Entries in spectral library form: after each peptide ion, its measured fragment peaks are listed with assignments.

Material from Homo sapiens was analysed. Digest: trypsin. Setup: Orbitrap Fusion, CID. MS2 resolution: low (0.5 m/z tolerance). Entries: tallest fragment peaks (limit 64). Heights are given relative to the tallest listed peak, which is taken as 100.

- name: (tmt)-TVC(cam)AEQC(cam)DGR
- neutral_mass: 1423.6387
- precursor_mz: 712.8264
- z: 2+
mz         Height %   label
================================
232.27     25
331.38     11
387.43     9
405.26     30
430.40     10         b2
596.25     15
597.12     16
618.35     11
620.64     9
622.76     13
625.53     8
635.16     25         y5
641.81     16
653.83     16
655.77     9
656.80     8
658.61     17
659.52     14
661.15     19         b4
662.42     30
665.01     10
667.17     36
668.36     26
669.05     17
672.67     10
676.88     12
680.56     34
682.07     24
682.88     17
685.91     64
687.14     38
688.32     21
689.91     24
690.88     22
691.72     48
692.55     51
694.71     100
696.26     17
697.07     10
697.69     16
698.75     9
700.66     51
701.36     22
703.50     25
704.19     23
725.30     13
790.17     23         b5
835.20     14         y7
857.57     65
865.98     28
866.71     24
918.29     12         b6
944.17     13
945.33     9
995.07     17         y8
1094.03    16
1095.02    8
1193.19    83         b8
1194.17    15         b8 13C
1195.08    16
1267.32    23
1268.16    8
1269.18    14
1270.25    11
//
Certainty: almost certain

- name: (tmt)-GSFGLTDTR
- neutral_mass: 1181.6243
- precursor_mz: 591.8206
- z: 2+
mz         Height %   label
================================
230.23     12
276.19     47         y2
277.13     4
376.33     11
377.30     4
422.34     4
448.37     3
450.26     5
497.53     4
504.43     11
505.33     5
508.91     4
513.04     4
521.31     13         b3
534.41     4
537.45     8
541.88     3
547.21     13
548.27     5
556.85     4
557.55     4
559.72     20
560.99     6
564.38     10
565.54     14
567.33     4
568.53     4
570.48     27
572.24     5
573.96     11
575.31     6
576.42     9
577.62     29
579.15     4
580.41     25
583.04     39         parent-H2O++
585.68     7
586.33     6
604.52     5
615.53     4
618.13     6
636.33     5
642.26     6
691.34     6          b5
699.06     4
700.21     4
701.37     3
733.37     7
735.32     3
807.12     4
808.54     23
810.53     3
825.14     5
882.32     5
896.30     4
906.62     5
907.43     100        b7
953.19     5
1008.31    4
1024.11    14
1025.24    18
1026.23    7
1027.16    10
1028.23    12
//
Certainty: highly likely

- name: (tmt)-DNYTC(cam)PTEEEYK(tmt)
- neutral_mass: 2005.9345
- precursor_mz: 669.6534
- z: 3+
mz         Height %   label
================================
259.20     4
310.24     5
353.42     4
376.39     59         y1
377.37     7          y1 13C
388.02     4
433.45     6
439.32     3
457.24     13
525.19     5
532.53     12         b7-H2O++
538.37     4
539.44     94         y2
540.50     15         y2 13C
541.53     7
544.96     4
547.25     3
554.01     18         y7-H2O++
563.05     37         y7++
568.42     3
582.85     3
586.32     25
587.45     6
596.94     51         b8-H2O++
606.03     12         b8++
616.96     9
622.33     10         b3
630.51     3
634.15     14
637.71     22
643.16     16         y8++
647.59     6
648.45     3
649.15     3
650.31     13         y3-H2O
651.57     5
652.49     5
655.01     3
658.02     19
660.95     13
705.23     3
723.25     20         b4
724.39     4          b4 13C
726.00     16         b10-H2O++
735.03     65         b10++
746.21     7
749.20     6
779.31     4
791.22     3
792.15     3
797.30     26         y4
798.54     7
807.60     5
816.60     47         b11++
847.69     4
882.27     5
883.56     100        b5
925.20     3
926.48     11         y5
1081.18    8
1082.13    3
1124.25    4
1210.24    9
1211.20    5
//
Certainty: almost certain

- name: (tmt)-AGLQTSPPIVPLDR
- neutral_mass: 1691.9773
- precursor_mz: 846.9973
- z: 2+
mz         Height %   label
================================
443.35     12         a3
471.37     22         b3
500.32     44         y4
573.50     13
599.26     47         y5 or b4
650.23     11
700.32     27         b5
701.22     16         b5 13C
716.35     13
727.53     12
732.26     17
743.54     15
759.41     18         a6
760.82     14
769.65     34
775.25     24
776.52     12
781.32     13
787.31     92         b6
788.58     22
794.06     17
794.88     40
803.11     16
805.97     19
807.29     12
808.80     13
810.69     27
811.52     15
812.17     17
813.20     19
814.85     100
816.37     19
817.44     14
819.47     12
820.34     22
824.83     25
825.76     44
828.48     21
829.15     37
830.01     12
830.95     23
832.10     17
834.95     39
837.83     39         parent-H2O++
882.79     44
906.27     68         y8
907.61     19
916.36     13
993.18     37         y9
994.20     11         y9 13C
1040.06    12
1094.24    62         y10
1095.26    18         y10 13C
1193.40    60         b10
1194.35    18         b10 13C
1205.41    11
1222.39    22         y11
1392.65    19         y13
1518.85    44         b13
1520.13    20
1535.86    21
1536.91    17
1537.88    20
1538.78    17
//
Certainty: almost certain